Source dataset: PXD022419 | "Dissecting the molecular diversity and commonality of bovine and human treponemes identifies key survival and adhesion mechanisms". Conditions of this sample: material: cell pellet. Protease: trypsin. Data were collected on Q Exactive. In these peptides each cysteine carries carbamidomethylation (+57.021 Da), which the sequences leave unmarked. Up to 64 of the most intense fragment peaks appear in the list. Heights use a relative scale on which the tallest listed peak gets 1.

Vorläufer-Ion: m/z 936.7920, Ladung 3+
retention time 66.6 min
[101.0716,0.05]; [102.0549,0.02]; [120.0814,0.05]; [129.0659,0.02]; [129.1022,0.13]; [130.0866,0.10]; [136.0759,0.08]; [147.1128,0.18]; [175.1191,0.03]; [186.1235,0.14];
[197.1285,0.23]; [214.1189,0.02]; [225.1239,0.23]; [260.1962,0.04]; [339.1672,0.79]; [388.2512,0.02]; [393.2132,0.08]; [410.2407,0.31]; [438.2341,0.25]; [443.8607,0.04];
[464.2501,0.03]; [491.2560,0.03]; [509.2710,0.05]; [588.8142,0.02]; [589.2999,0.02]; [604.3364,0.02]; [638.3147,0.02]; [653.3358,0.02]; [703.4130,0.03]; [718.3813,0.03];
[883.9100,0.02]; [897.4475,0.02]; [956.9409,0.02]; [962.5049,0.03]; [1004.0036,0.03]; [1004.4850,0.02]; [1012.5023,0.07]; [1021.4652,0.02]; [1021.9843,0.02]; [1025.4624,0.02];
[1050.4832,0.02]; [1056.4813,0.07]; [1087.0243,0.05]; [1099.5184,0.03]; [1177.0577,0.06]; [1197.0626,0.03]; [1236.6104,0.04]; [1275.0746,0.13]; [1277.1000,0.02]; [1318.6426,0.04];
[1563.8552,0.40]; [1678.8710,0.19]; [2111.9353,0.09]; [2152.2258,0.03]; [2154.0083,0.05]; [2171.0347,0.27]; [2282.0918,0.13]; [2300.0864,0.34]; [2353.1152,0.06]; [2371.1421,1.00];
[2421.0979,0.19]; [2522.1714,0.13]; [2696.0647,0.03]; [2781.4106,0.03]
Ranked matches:
- (pyro)-QLNVAEFTEDDIRYREEISEQIK	confident
Chemical formula: C122H190N32O44
Calculated mass: 2807.3614 Da
Share of listed intensity explained: 84%
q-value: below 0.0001
Protein: Formate acetyltransferase (pflB, A0AAE6IX37)
Order taken from the database: Q1-L2, T8-E9, I12-I18, S19-E20
Interpreted peaks:
mz,ion
101.0716,imm. Q
102.0549,imm. E
120.0814,imm. F
129.1022,y1-H2O
130.0866,y1-NH3
136.0759,imm. Y
147.1128,y1
186.1235,internal NV-CO
197.1285,a2
214.1189,internal NV
225.1239,b2
260.1962,y2
339.1672,b3
388.2512,y3
410.2407,a4
438.2341,b4
491.2560,b5-H2O
509.2710,b5
604.3364,y5
638.3147,b6
897.4475,y14++
1004.0036,y16-NH3++
1012.5023,y16++
1177.0577,y19-H2O++
1275.0746,b21++
1563.8552,y12
1678.8710,y13
2154.0083,y17-NH3
2171.0347,y17
2282.0918,y18-H2O
2300.0864,y18
2353.1152,y19-H2O
2371.1421,y19
2421.0979,b20